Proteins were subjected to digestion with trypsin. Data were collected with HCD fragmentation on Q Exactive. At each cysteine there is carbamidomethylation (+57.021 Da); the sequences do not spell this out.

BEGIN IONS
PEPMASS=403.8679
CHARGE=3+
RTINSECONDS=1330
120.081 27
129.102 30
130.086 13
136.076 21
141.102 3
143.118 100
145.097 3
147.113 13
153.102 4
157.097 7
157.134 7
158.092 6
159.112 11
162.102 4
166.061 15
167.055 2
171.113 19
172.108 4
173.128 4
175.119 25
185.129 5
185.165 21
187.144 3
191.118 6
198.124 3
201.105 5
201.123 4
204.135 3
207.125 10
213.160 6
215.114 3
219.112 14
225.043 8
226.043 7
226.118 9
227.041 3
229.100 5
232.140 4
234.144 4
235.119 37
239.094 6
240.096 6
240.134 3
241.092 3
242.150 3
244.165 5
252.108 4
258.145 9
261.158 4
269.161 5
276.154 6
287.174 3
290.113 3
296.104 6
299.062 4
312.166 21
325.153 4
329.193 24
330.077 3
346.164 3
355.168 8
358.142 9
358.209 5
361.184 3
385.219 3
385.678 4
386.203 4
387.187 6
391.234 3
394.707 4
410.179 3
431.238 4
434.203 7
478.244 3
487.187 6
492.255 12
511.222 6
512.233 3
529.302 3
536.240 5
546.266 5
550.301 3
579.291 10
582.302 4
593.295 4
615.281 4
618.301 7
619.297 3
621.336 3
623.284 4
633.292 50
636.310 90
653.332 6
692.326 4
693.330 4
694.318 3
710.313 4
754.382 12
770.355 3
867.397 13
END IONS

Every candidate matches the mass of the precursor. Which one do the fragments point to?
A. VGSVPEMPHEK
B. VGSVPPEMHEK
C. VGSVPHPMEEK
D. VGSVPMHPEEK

Choice C (VGSVPHPMEEK).

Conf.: confident
Fragment assignments: 147.113 is y1 +K, 276.154 is y2 +E, 536.240 is y4 +ME, 633.292 is y5 +P, 770.355 is y6 +H, 385.678 is y6++, 867.397 is y7 +P, 434.203 is y7++, 157.097 is b2 +VG, 130.086 is y1-NH3, 258.145 is y2-H2O, 387.187 is y3-H2O, 615.281 is y5-H2O, 226.118 is b3-H2O, 129.102 is a2